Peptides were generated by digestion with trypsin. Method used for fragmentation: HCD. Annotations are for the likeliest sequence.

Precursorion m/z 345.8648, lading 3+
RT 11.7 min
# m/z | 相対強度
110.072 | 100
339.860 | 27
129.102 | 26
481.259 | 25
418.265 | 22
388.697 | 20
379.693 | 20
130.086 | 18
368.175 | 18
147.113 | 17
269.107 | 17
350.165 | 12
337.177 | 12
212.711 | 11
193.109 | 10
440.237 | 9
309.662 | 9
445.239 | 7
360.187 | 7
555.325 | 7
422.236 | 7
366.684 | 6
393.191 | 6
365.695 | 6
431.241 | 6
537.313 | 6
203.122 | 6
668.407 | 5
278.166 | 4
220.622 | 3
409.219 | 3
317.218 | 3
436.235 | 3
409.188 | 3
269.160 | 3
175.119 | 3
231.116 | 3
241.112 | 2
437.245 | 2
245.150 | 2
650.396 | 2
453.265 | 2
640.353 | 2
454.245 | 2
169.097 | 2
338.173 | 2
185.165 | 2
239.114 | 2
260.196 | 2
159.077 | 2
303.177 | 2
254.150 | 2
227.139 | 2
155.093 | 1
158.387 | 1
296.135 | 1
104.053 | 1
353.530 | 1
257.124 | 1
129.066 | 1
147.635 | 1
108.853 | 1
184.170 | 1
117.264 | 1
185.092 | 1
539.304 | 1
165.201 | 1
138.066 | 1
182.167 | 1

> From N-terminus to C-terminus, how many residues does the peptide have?
The peptide is 9 residues long.

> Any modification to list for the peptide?
No, there is none to report.

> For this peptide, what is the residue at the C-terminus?
Lysine, symbol K.

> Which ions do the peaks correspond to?
147.113 y1 | 260.196 y2 | 317.218 y3 | 418.265 y4 | 555.325 y5 | 278.166 y5^2 | 668.407 y6 | 269.107 b2 | 368.175 b3 | 481.259 b4 | 309.662 b5^2 | 360.187 b6^2 | 388.697 b7^2 | 445.239 b8^2 | 129.102 y1-H2O | 130.086 y1-NH3 | 537.313 y5-H2O | 269.160 y5-H2O^2 | 650.396 y6-H2O | 350.165 b3-H2O | 379.693 b7-H2O^2 | 436.235 b8-H2O^2 | 241.112 a2 | 453.265 a4 | 339.860 prec-H2O^3 | 159.077 internal TG | 203.122 internal MV-CO | 231.116 internal MV | 239.114 internal HT | 296.135 internal HTG | 409.219 internal IHTG | 104.053 immonium M | 110.072 immonium H

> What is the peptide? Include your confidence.
HMVIHTGLK
Chance of being right: 99%